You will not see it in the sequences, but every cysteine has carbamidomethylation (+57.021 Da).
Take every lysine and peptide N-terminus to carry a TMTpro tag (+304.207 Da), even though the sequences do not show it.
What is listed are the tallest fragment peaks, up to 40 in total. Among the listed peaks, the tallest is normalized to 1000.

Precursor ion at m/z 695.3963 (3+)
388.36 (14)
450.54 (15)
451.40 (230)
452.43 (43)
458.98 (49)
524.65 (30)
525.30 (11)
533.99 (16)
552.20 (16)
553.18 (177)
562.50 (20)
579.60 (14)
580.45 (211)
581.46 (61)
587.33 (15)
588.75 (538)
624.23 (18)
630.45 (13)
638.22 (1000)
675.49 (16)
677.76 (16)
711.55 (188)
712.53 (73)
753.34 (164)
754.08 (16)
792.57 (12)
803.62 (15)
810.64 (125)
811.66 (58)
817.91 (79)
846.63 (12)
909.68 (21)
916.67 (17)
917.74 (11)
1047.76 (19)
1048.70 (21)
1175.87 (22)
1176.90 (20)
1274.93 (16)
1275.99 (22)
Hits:
1. LQEQLMGAVVMEK, 99%
Molecular formula: C79[13C]14H160N18[15N]4O26S2; Monoisotopic mass: 2083.1667 Da; Explained intensity: 91%; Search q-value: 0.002; Species: Homo sapiens; Residues the ladder does not order: L1-Q4
Peak annotations:
* 451.40 = y1
* 452.43 = y1 M+1
* 458.98 = b5^2
* 524.65 = b6^2
* 553.18 = b7^2
* 580.45 = y2
* 581.46 = y2 M+1
* 588.75 = b8^2
* 638.22 = b9^2
* 711.55 = y3
* 712.53 = y3 M+1
* 753.34 = b11^2
* 803.62 = b4
* 810.64 = y4
* 811.66 = y4 M+1
* 817.91 = b12^2
* 909.68 = y5
* 916.67 = b5
* 917.74 = b5 M+1
* 1175.87 = b8
* 1176.90 = b8 M+1

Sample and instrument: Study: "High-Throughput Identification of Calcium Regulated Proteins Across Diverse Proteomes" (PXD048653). The sample analysed here came from Homo sapiens. Sample details: strain: HEK293T; material: cell lysate, soluble fraction after heating; treatment: thermal gradient 42-62 °C (PISA). The protease used was trypsin. Instrument: Orbitrap Eclipse, CID. Fragments were measured at unit resolution, so match them within 0.5 m/z.